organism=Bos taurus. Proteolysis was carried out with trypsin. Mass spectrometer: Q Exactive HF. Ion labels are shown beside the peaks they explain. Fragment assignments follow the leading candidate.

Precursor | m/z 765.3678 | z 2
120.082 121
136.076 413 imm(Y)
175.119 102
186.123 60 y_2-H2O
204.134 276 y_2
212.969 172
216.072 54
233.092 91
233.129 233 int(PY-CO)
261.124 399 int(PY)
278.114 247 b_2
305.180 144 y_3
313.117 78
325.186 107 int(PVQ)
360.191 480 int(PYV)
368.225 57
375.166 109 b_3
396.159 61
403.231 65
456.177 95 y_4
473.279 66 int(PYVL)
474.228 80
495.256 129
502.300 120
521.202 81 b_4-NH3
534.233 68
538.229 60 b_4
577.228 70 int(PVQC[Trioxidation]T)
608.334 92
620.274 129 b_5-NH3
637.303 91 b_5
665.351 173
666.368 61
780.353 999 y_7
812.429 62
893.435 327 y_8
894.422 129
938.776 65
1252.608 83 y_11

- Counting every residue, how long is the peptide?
  Peptide length = 13 residues.

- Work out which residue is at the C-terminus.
  It is lysine (K).

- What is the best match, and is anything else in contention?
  {"YNPYVLPVQC[Trioxidation]TGK": 0.90}

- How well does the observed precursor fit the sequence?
  The theoretical m/z is 765.3689, which gives an error of -1.4 ppm.